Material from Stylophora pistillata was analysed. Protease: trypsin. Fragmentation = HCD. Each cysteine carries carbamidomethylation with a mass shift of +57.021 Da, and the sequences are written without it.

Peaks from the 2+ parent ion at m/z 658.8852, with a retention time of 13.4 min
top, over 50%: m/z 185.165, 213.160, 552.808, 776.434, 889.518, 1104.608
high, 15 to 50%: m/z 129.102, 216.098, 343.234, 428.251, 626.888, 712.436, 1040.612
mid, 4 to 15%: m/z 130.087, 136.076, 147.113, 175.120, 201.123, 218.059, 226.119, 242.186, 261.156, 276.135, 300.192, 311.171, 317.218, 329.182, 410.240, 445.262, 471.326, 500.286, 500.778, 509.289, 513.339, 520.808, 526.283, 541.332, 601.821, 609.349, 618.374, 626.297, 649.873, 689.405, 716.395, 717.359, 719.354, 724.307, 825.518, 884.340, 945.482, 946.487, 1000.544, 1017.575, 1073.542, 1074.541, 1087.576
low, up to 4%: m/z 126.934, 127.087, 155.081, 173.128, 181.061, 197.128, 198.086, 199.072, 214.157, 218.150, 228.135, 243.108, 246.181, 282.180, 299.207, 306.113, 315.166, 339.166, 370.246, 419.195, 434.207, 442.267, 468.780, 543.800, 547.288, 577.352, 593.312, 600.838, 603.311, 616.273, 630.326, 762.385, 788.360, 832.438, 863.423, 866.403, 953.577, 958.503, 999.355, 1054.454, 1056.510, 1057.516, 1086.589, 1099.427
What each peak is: y1 (147.113); y2 (246.181); y3 (343.234); y4 (471.326); y6 (689.405); y7 (776.434); y8 (889.518); y8^2 (445.262); y9 (1017.575); y9^2 (509.289); y10 (1104.608); y10^2 (552.808); y11^2 (609.349); b2 (213.160); b3 (300.192); b4 (428.251); b5 (541.332); y1-H2O (129.102); y1-NH3 (130.087); y7-CH4SO (712.436); y8-CH4SO (825.518); y9-CH4SO (953.577); y9-NH3 (1000.544); y9-H2O^2 (500.286); y9-NH3^2 (500.778); y10-CH4SO (1040.612); y10-H2O (1086.589); y10-NH3 (1087.576); y10-CH4SO^2 (520.808); y10-H2O^2 (543.800); y11-CH4SO^2 (577.352); y11-NH3^2 (600.838); b3-H2O (282.180); b4-H2O (410.240); a2 (185.165); a5 (513.339); precursor-CH4SO^2 (626.888); precursor-H2O^2 (649.873); internal-IS-CO (173.128); internal-PV (197.128); internal-SQ-H2O (198.086); internal-IS (201.123); internal-SQ (216.098); internal-M[Oxidation]K (276.135); internal-SAM[Oxidation] (306.113); internal-ISQ-H2O (311.171); internal-ISQ (329.182); internal-ISAM[Oxidation] (419.195); internal-SAM[Oxidation]K (434.207); internal-ISQI (442.267)
Best hit: VISQISAM[Oxidation]KPVK
Confidence: 99%
Other candidates: -
Modified residues: oxidation on M8; Molecular formula: C58H105N15O17S; Bond coverage: 10 of 11; Source protein: PRKC apoptosis WT1 regulator protein (Pawr, A0A2B4RNB5); Protein positions: 252-263; Organism: Stylophora pistillata; Observed mass: 1315.756 Da; Residues whose order the peaks leave open: A7-M8